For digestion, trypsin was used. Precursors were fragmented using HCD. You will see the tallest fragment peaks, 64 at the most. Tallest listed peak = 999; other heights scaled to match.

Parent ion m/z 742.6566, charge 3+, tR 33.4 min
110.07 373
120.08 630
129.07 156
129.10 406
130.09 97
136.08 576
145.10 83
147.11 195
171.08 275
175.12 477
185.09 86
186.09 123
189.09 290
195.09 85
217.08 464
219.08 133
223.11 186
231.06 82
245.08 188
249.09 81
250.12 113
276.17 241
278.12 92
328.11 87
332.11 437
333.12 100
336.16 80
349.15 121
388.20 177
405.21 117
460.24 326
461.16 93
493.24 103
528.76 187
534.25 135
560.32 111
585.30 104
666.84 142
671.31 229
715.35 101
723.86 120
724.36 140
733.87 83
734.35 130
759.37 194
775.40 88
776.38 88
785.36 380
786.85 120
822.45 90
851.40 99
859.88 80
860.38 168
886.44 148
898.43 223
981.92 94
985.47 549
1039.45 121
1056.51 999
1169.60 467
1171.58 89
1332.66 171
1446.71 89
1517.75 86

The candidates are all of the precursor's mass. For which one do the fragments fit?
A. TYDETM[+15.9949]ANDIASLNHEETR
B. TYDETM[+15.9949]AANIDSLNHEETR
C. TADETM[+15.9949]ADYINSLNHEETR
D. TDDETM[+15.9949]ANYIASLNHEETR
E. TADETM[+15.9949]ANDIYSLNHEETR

It's D: TDDETM[+15.9949]ANYIASLNHEETR. Match counts for b and y ions: 14 for A, 10 for B, 10 for C, 23 for D and 10 for E.

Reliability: high
Fragment ions: y1 +R at 175.12, y2 +T at 276.17, y3 +E at 405.21, y4 +E at 534.25, y5 +H at 671.31, y5++ at 336.16, y6 +N at 785.36, y7 +L at 898.43, y8 +S at 985.47, y8++ at 493.24, y9 +A at 1056.51, y9++ at 528.76, y10 +I at 1169.60, y10++ at 585.30, y11 +Y at 1332.66, y11++ at 666.84, y12 +N at 1446.71, y12++ at 723.86, y13 +A at 1517.75, y13++ at 759.37, b2 +TD at 217.08, b3 +D at 332.11, b4 +E at 461.16, y12-NH3++ at 715.35, a2 at 189.09, int(AN) at 186.09, int(M[+15.9949]A) at 219.08, int(DD) at 231.06, int(DE) at 245.08, int(TM[+15.9949]) at 249.09, int(NY-CO) at 250.12, int(NY) at 278.12, int(M[+15.9949]AN) at 333.12, int(ANY) at 349.15, imm H at 110.07, imm Y at 136.08, y12++ 13C at 724.36